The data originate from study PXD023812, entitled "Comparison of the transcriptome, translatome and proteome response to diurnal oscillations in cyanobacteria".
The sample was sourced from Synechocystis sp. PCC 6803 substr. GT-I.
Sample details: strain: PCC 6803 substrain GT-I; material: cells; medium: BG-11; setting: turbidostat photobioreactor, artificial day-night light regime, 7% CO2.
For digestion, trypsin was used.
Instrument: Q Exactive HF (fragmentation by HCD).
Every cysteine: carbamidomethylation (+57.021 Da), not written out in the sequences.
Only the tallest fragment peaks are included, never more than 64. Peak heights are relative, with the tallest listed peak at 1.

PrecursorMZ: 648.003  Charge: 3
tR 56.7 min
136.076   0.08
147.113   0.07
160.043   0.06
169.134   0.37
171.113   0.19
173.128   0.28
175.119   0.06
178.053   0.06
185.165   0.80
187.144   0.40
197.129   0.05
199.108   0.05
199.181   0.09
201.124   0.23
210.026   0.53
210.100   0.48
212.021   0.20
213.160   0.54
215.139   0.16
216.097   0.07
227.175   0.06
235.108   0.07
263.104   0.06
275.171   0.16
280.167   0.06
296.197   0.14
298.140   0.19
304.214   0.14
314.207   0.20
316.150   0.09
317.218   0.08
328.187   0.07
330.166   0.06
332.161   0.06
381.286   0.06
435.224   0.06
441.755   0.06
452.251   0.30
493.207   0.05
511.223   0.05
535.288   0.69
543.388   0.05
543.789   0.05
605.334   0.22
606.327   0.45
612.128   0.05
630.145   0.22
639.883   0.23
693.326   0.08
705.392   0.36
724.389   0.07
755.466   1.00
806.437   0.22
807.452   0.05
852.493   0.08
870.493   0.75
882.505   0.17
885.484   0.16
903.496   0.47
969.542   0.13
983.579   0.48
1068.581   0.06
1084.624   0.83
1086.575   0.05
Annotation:
147.113 → y1
275.171 → y3
535.288 → y5
606.327 → y6
705.392 → y7
806.437 → y8
903.496 → y9
452.251 → y9 2+
201.124 → b2
316.150 → b3
885.484 → y9-H2O
298.140 → b3-H2O
693.326 → b6-H2O
173.128 → a2
332.161 → int. APY
136.076 → immonium Y
Shortlist:
1) VTDFFTLTNPTVAPYAGK (confidence 99%)
Calculated monoisotopic mass: 1940.9884 Da
Bonds covered: 9 of 17
Probably co-isolated: VLTIDPDLIGIK [z=2] - b2 213.160, b3 314.207, y3 317.218, y5 543.388, y7 755.466, y8 870.493, y9 983.579, y10 1084.624